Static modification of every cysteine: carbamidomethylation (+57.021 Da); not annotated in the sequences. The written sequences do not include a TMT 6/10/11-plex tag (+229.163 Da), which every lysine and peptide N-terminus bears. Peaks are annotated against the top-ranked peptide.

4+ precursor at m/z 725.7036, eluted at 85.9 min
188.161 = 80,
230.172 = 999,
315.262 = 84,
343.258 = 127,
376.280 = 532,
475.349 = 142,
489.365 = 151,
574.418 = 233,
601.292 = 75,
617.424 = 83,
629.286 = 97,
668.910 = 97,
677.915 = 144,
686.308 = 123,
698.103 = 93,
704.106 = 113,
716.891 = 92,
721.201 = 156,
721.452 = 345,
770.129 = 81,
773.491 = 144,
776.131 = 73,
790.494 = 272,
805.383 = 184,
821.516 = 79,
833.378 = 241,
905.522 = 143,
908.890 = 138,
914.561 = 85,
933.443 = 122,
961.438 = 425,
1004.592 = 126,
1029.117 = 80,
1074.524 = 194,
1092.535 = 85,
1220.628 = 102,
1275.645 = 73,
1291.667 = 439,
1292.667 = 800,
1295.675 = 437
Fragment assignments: tag ion at 230.172 | y1 at 376.280 | precursor-NH3++++ at 721.452 | y5 at 790.494 | y3 at 574.418 | precursor-H2O++++ at 721.201 | y10++ at 773.491 | b8++ at 677.915 | y6 at 905.522 | y2 at 475.349 | b1 at 343.258 | y7 at 1004.592 | b13+++ at 704.106 | b8-H2O++ at 668.910 | a1 at 315.262 | b15+++ at 776.131
Best match: IQKP(+15.99)VQADALKVDTDVVK, probability 35%

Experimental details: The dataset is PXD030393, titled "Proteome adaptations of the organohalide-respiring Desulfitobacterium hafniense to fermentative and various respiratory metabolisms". Taxonomy: Desulfitobacterium hafniense DCB-2. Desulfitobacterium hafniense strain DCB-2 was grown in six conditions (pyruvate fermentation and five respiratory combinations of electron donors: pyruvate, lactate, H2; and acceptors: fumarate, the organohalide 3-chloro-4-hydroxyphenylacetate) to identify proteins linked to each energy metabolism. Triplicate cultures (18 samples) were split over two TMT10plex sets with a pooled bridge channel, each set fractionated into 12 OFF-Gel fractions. Proteins were proteolysed with trypsin. Fragmentation by HCD; spectra measured on Orbitrap Fusion Lumos.